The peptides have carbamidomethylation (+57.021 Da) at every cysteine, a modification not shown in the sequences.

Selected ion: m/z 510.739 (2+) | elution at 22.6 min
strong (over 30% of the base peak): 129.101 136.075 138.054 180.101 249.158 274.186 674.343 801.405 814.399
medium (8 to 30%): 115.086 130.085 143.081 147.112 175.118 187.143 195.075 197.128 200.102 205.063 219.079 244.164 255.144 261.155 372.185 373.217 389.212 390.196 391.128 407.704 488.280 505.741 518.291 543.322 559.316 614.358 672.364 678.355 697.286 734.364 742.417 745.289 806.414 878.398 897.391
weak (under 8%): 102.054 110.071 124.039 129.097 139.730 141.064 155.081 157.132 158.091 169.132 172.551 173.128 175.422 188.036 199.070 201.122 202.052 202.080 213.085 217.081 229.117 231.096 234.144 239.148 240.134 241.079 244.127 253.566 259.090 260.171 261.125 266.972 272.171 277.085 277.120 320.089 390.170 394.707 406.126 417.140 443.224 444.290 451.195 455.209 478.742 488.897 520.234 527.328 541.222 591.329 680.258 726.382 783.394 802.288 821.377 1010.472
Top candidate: AAGM[+15.9949]DAVDVR, 99%
Elemental formula: C40H69N13O16S; Calculated monoisotopic mass: 1019.4706 Da; Explained intensity: 31%; Bond coverage: 8 of 9; Precursor neutral mass: 1019.463 Da
Assignments: 115.086 a2; 143.081 b2; 158.091 y1-NH3; 175.118 y1; 200.102 b3; 274.186 y2; 320.089 int(GM[+15.9949]D); 372.185 y3-NH3; 389.212 y3; 391.128 int(AGM[+15.9949]D); 478.742 p-CH4SO^2; 488.280 y4; 559.316 y5; 674.343 y6; 814.399 y8-CH4SO; 821.377 y7; 878.398 y8

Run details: The digesting enzyme was trypsin. The measurements used Orbitrap Fusion Lumos as the mass spectrometer and HCD for fragmentation.